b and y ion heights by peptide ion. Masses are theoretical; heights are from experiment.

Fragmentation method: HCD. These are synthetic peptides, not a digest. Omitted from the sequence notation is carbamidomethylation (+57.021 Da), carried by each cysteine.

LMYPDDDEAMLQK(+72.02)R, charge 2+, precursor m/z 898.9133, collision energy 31
175.12 (437) [y1+]
245.13 (999) [b2+]
375.24 (291) [y2+]
408.20 (82) [b3+]
474.25 (9) [y7++]
503.29 (295) [y3+]
616.38 (359) [y4+]
620.27 (11) [b5+]
646.79 (13) [y10++]
695.32 (688) [y11++]
747.42 (326) [y5+]
776.85 (472) [y12++]
818.46 (286) [y6+]
850.33 (4) [b7+]
947.50 (288) [y7+]
1050.41 (6) [b9+]
1062.52 (185) [y8+]
1177.55 (201) [y9+]
1292.58 (303) [y10+]
1389.63 (796) [y11+]
1552.69 (49) [y12+]
1622.71 (5) [b13+]
1683.74 (3) [y13+]

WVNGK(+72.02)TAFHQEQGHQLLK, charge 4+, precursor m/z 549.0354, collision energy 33
147.11 (451) [y1+]
187.14 (110) [y3++]
260.20 (289) [y2+]
286.15 (235) [b2+]
319.70 (78) [y5++]
373.28 (148) [y3+]
406.55 (84) [y10+++]
457.22 (141) [b4+]
476.76 (47) [y8++]
501.34 (183) [y4+]
512.94 (86) [y13+++]
598.65 (68) [y15+++]
609.32 (375) [y10++]
638.40 (74) [y5+]
645.32 (51) [b16+++]
682.86 (331) [y11++]
685.83 (46) [b11++]
695.42 (238) [y6+]
718.38 (324) [y12++]
749.86 (60) [b12++]
768.90 (999) [y13++]
823.48 (119) [y7+]
868.96 (175) [y14++]
897.47 (337) [y15++]
952.52 (195) [y8+]
954.49 (202) [y16++]
1080.58 (224) [y9+]
1217.64 (104) [y10+]

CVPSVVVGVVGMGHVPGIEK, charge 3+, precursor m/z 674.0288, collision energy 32
147.11 (719) [y1+]
260.11 (486) [b2+]
272.16 (784) [y5++]
276.16 (190) [y2+]
357.16 (13) [b3+]
418.73 (15) [y8++]
446.26 (124) [y4+]
512.77 (28) [y10++]
543.31 (999) [y5+]
562.30 (74) [y11++]
611.83 (66) [y12++]
640.34 (168) [y13++]
642.38 (129) [y6+]
689.88 (122) [y14++]
739.41 (163) [y15++]
741.40 (21) [b7+]
788.95 (95) [y16++]
832.46 (69) [y17++]
836.46 (298) [y8+]
880.99 (129) [y18++]
967.50 (33) [y9+]
1024.52 (253) [y10+]
1123.59 (314) [y11+]
1184.62 (7) [b12+]
1222.66 (54) [y12+]
1279.68 (266) [y13+]
1378.75 (88) [y14+]

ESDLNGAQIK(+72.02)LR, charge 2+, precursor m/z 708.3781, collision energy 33
175.12 (236) [y1+]
217.08 (29) [b2+]
288.20 (184) [y2+]
332.11 (285) [b3+]
445.19 (41) [b4+]
488.32 (383) [y3+]
559.24 (16) [b5+]
601.40 (316) [y4+]
687.29 (21) [b7+]
729.46 (500) [y5+]
800.50 (238) [y6+]
857.52 (999) [y7+]
971.56 (948) [y8+]
1084.65 (138) [y9+]
1199.67 (123) [y10+]

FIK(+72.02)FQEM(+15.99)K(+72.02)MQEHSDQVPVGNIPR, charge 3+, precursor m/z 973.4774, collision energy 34
175.12 (195) [y1+]
261.16 (83) [b2+]
272.17 (177) [y2+]
385.26 (56) [y3+]
461.28 (329) [b3+]
499.30 (41) [y4+]
556.32 (149) [y5+]
655.39 (54) [y6+]
659.85 (52) [y12++]
752.44 (999) [y7+]
851.51 (143) [y8+]
953.98 (73) [y16++]
979.57 (138) [y9+]
1092.01 (44) [y18++]
1094.60 (102) [y10+]
1156.04 (37) [y19++]
1181.63 (225) [y11+]
1229.58 (71) [y20++]
1318.69 (157) [y12+]
1447.73 (84) [y13+]
1575.79 (79) [y14+]

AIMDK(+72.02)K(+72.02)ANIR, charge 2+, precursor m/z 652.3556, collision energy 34
175.12 (216) [y1+]
185.13 (345) [b2+]
288.20 (98) [y2+]
316.17 (24) [b3+]
402.25 (196) [y3+]
431.20 (18) [b4+]
437.26 (129) [y6++]
473.28 (491) [y4+]
494.77 (42) [y7++]
560.29 (70) [y8++]
631.31 (21) [b5+]
673.40 (561) [y5+]
831.43 (16) [b6+]
873.52 (521) [y6+]
902.47 (10) [b7+]
988.54 (887) [y7+]
1119.58 (999) [y8+]
1232.67 (9) [y9+]

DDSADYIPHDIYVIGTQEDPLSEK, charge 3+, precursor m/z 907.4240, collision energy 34
147.11 (270) [y1+]
231.06 (317) [b2+]
276.16 (112) [y2+]
318.09 (105) [b3+]
363.19 (248) [y3+]
573.32 (999) [y5+]
667.22 (130) [b6+]
688.35 (213) [y6+]
817.39 (263) [y7+]
945.45 (93) [y8+]
1046.50 (134) [y9+]
1103.52 (495) [y10+]
1129.44 (127) [b10+]
1216.61 (180) [y11+]
1242.53 (251) [b11+]
1315.67 (160) [y12+]
1405.59 (254) [b12+]
1504.66 (150) [b13+]

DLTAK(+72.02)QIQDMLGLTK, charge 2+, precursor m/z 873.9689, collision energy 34
147.11 (800) [y1+]
229.12 (999) [b2+]
248.16 (671) [y2+]
330.17 (684) [b3+]
361.24 (252) [y3+]
418.27 (844) [y4+]
531.35 (430) [y5+]
601.32 (320) [b5+]
662.39 (275) [y6+]
777.42 (638) [y7+]
905.48 (460) [y8+]
1018.56 (644) [y9+]
1146.62 (554) [y10+]
1346.73 (340) [y11+]
1417.77 (270) [y12+]

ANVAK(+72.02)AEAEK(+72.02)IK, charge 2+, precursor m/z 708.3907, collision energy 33
147.11 (124) [y1+]
186.09 (999) [b2+]
260.20 (69) [y2+]
285.16 (605) [b3+]
356.19 (160) [b4+]
460.31 (193) [y3+]
530.80 (60) [y8++]
556.31 (92) [b5+]
589.36 (123) [y4+]
627.35 (29) [b6+]
660.39 (291) [y5+]
756.39 (20) [b7+]
789.44 (362) [y6+]
827.43 (13) [b8+]
860.47 (974) [y7+]
1060.59 (537) [y8+]
1131.63 (611) [y9+]
1230.69 (96) [y10+]